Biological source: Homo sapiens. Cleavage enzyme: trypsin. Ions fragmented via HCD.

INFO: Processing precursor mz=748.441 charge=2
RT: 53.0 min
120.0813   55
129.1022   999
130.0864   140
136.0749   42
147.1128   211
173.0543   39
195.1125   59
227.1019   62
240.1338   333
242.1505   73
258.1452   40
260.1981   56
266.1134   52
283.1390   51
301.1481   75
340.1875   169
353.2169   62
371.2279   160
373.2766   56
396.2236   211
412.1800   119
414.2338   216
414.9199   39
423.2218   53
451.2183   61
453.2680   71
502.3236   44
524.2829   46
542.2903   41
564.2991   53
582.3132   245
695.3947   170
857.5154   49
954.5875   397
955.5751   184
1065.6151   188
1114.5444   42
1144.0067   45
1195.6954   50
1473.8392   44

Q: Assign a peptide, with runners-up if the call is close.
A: (+43.01)-EKIQPEILELIK
Confidence: 0.99
Runners-up: -

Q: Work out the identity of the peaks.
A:
ion	m/z
y1-H2O	129.1022
y1-NH3	130.0864
y1	147.1128
b1	173.0543
y2	260.1981
b2-H2O	283.1390
b2	301.1481
int(PEI)	340.1875
y3	373.2766
b3-H2O	396.2236
b3	414.2338
int(PEIL)	453.2680
y4	502.3236
b4-H2O	524.2829
b4	542.2903
int(PEILE)	582.3132
int(PEILEL)	695.3947
y8	954.5875
y9-NH3	1065.6151

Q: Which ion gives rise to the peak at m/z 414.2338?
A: m/z 414.2338: b3, the first 3 residues (EKI), charge 1+.

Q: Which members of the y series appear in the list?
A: y1, y2, y3, y4 and y8.

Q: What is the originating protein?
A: Engulfment and cell motility protein 1 (ELMO1, Q92556), residues 538 to 549 (other genes whose proteins hold it: 1).